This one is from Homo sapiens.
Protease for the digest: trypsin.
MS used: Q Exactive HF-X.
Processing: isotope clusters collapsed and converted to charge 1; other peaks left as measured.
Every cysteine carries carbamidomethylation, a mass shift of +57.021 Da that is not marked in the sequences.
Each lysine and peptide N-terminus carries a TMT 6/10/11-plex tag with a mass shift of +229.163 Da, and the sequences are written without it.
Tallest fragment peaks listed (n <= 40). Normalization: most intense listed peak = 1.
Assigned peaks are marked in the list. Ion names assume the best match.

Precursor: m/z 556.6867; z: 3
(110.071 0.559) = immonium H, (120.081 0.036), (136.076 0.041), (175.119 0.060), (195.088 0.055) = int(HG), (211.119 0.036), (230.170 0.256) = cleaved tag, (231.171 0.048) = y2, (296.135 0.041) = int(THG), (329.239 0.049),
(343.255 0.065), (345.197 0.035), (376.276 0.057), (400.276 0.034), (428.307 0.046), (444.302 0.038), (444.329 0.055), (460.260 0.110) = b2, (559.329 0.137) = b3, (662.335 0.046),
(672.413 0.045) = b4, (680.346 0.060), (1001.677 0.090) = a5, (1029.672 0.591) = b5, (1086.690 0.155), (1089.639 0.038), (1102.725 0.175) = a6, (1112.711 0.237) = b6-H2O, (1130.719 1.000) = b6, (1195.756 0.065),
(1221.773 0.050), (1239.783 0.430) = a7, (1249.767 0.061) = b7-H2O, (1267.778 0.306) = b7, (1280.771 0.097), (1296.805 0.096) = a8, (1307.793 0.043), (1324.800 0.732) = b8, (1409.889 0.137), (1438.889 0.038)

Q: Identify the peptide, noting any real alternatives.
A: TEVLKTHGLLV (confidence 0.99)

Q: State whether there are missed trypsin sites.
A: The chain stayed uncut after K5, which makes 1.

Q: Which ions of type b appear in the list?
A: b2, b3, b4, b5, b6, b7 and b8.